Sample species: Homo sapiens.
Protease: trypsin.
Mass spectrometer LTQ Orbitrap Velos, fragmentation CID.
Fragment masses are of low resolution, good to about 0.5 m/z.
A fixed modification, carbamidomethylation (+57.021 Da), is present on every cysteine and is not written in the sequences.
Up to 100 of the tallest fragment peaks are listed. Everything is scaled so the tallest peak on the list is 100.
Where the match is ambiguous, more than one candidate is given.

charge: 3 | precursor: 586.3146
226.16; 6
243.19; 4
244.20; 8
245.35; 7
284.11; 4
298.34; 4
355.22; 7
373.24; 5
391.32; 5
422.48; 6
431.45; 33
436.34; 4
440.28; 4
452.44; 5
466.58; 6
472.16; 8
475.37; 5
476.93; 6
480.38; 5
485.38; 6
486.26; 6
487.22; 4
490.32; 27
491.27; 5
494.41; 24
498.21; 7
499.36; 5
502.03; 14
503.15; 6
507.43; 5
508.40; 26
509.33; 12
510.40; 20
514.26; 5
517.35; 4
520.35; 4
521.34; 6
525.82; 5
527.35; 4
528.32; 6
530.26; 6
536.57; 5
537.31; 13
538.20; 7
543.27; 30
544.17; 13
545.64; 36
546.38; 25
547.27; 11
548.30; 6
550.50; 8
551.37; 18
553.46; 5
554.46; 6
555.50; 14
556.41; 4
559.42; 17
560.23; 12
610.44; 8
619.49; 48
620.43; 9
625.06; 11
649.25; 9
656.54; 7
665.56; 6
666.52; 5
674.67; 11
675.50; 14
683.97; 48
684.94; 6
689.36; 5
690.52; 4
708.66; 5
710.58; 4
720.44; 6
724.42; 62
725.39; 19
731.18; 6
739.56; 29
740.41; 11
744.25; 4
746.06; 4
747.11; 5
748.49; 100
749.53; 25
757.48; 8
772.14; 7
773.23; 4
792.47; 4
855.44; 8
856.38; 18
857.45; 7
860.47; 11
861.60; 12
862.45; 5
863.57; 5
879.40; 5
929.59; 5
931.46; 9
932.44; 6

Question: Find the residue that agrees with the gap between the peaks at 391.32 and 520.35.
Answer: The spacing comes out at 129.03. That corresponds to glutamate (E), residue mass 129.04.

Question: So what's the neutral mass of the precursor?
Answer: That works out to 1755.922 Da: (m/z − 1.00728) × 3.

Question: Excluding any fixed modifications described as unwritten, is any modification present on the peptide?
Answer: Yes. What should be reported: a SILAC label on K2 and a heavy SILAC label on R15.

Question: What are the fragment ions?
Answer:
490.32 → y4+
724.42 → y6+ +FS
861.60 → y7+ +H
431.45 → y7++
510.40 → y9++ +SA
545.64 → y10++ +A
619.49 → y11++ +F
683.97 → y12++ +E
748.49 → y13++ +E
543.27 → y14+++ +K(+4.03)
391.32 → b3+ +EK(+4.03)E
520.35 → b4+ +E
559.42 → y5-H2O+
610.44 → y11-H2O++
739.56 → y13-H2O++
649.25 → b5-H2O+
508.40 → b9-H2O++
491.27 → y4+ isotope
725.39 → y6+ isotope
862.45 → y7+ isotope

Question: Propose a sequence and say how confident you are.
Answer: EK(+4.03)EEFASAHFSPVLR(+6.02)
Reliability: secure, 99%

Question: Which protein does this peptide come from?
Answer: Telomere length regulation protein TEL2 homolog (TELO2, Q9Y4R8), residues 50 to 64.